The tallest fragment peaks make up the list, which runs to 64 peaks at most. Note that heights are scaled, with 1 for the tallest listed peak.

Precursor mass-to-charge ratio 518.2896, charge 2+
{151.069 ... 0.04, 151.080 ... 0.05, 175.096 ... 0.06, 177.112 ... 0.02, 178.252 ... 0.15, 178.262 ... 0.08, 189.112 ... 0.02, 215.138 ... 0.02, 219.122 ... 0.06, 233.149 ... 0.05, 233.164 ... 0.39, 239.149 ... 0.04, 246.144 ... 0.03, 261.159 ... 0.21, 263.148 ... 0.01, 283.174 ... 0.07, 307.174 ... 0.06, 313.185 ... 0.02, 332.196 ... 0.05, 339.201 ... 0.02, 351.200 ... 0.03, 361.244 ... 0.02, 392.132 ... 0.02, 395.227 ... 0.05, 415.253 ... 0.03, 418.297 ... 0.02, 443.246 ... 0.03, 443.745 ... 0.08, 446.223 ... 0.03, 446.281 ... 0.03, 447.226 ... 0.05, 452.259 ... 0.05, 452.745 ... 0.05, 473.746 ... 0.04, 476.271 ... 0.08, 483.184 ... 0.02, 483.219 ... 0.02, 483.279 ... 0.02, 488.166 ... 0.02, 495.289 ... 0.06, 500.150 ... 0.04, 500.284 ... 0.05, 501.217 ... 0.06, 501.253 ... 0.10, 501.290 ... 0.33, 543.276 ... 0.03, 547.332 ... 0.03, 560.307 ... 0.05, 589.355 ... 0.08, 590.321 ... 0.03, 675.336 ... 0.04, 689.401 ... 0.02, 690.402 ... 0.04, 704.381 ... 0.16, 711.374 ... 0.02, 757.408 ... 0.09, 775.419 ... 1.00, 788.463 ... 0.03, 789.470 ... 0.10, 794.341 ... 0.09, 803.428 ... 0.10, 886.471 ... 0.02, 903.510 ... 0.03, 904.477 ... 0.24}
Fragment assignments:
- 233.149: y2 +TL
- 361.244: y3 +K
- 476.271: y4 +D
- 589.355: y5 +L
- 704.381: y6 +D
- 775.419: y7 +A
- 261.159: b2 +FI
- 332.196: b3 +A
- 447.226: b4 +D
- 560.307: b5 +L
- 675.336: b6 +D
- 803.428: b7 +K
- 904.477: b8 +T
- 452.745: b8 2+
- 215.138: y2-H2O
- 757.408: y7-H2O
- 886.471: b8-H2O
- 233.164: a2
Rank 1: FIADLDKTL, firm
Mods: none
Intensity explained: 54%
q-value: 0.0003
From protein: Regulator of cell cycle RGCC (RGCC, Q9H4X1)
Residues: 126-134
Organism: Homo sapiens
Neutral mass: 1034.565 Da

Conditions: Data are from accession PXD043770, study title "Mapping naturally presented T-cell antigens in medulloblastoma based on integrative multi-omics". Species of origin: Homo sapiens. Recorded for this sample: material: brain tumor tissue; clinical group: medulloblastoma; extract: HLA class I immunoprecipitation (W6/32). No protease step here; the peptides were measured undigested. Acquisition details: instrument Orbitrap Fusion Lumos, fragmentation CID.